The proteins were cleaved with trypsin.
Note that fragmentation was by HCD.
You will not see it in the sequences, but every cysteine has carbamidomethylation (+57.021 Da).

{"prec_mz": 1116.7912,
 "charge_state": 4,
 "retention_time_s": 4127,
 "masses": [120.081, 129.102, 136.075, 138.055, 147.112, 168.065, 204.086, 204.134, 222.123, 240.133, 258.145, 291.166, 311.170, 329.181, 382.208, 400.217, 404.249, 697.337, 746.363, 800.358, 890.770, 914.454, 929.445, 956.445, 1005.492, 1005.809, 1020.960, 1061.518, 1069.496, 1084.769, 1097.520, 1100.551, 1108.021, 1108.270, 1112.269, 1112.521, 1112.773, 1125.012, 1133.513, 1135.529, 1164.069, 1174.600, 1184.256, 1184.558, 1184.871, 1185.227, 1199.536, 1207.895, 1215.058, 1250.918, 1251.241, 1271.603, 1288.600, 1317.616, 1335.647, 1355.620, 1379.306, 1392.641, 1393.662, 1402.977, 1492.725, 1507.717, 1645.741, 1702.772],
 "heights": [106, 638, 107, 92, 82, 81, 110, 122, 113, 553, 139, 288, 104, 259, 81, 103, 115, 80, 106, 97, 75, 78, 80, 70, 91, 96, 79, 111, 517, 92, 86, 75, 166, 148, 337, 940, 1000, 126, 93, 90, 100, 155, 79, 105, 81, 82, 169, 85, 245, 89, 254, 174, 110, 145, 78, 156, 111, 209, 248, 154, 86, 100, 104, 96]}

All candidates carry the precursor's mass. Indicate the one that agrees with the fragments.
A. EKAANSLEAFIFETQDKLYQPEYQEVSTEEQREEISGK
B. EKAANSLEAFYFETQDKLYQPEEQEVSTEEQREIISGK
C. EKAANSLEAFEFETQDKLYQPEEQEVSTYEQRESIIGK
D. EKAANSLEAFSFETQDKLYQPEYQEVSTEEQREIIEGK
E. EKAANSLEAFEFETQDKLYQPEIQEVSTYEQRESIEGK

Answer: A (EKAANSLEAFIFETQDKLYQPEYQEVSTEEQREEISGK).

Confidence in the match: 99%
Matched peaks:
* 1112.773 = precursor-NH3^4+ isotope
* 1112.521 = precursor-NH3^4+
* 129.102 = y(1)-H2O
* 240.133 = b(2)-H2O
* 1069.496 = y(18)^2+
* 1112.269 = precursor-H2O^4+
* 291.166 = y(3)
* 329.181 = b(3)
* 1251.241 = y(31)^3+ isotope
* 1215.058 = y(20)^2+
* 1392.641 = y(12)
* 1271.603 = y(21)^2+
* 1355.620 = y(34)^3+
* 1174.600 = b(11)
* 1402.977 = y(36)^3+
* 1317.616 = y(33)^3+
* 258.145 = b(2)
* 1125.012 = y(19)-NH3^2+
* 204.134 = y(2)
* 404.249 = y(4)
* 1379.306 = y(35)^3+
* 1061.518 = b(10)
* 1288.600 = y(32)^3+
* 136.075 = imm Y
* 746.363 = y(13)^2+
* 120.081 = imm F
* 311.170 = b(3)-H2O
* 1645.741 = y(27)^2+
* 400.217 = b(4)
* 1164.069 = b(20)^2+
* 1507.717 = y(25)^2+
* 1133.513 = y(19)^2+
* 1005.492 = y(25)^3+
* 1250.918 = y(31)^3+
* 1097.520 = y(27)^3+
* 1207.895 = y(30)^3+
* 147.112 = y(1)
* 382.208 = b(4)-H2O
* 1020.960 = y(17)^2+
* 1184.256 = y(29)^3+
* 914.454 = b(9)
* 1335.647 = y(22)^2+
* 890.770 = y(22)^3+
* 956.445 = y(16)^2+